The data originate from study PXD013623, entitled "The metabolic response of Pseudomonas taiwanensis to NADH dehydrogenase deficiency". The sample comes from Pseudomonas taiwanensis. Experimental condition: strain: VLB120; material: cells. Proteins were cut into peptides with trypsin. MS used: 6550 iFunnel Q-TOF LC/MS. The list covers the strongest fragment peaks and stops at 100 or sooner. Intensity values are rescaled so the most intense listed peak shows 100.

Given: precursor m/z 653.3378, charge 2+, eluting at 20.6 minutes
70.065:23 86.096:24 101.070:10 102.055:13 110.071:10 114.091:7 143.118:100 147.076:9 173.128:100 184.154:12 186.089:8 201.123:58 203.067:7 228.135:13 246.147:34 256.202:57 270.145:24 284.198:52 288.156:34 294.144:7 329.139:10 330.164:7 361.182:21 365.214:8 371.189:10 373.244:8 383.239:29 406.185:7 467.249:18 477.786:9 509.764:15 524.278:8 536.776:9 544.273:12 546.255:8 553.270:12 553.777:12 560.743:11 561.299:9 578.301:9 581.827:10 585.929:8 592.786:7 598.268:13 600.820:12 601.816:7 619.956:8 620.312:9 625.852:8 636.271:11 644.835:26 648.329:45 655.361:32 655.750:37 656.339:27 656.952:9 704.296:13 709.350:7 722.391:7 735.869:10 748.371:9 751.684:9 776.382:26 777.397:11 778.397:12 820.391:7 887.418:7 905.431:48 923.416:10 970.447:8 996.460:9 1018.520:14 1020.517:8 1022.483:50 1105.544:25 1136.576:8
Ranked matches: {"SLSLEQSSLDAR": "90%"}
Modified residues: none | Molecular formula: C53H92N16O22 | Backbone bonds with an ion: 7 of 11 | Protein match: Flagellar hook-associated protein 2 (fliD, A0ABR6VA30) | Observed mass: 1304.661 Da | Residues whose order the peaks leave open: S1-L2, S8-L9, D10-R12
Assigned peaks:
361.18,y(3)
561.30,y(5)
648.33,y(6)
776.38,y(7)
905.43,y(8)
1018.52,y(9)
509.76,y(9)²⁺
1105.54,y(10)
553.27,y(10)²⁺
201.12,b(2)
288.16,b(3)
544.27,y(5)-NH3
887.42,y(8)-H2O
600.82,y(11)-H2O²⁺
270.15,b(3)-H2O
173.13,a(2)
330.16,internal SLE
86.10,L/I immonium
101.07,Q immonium
102.06,E immonium
553.78,y(10)²⁺ iso1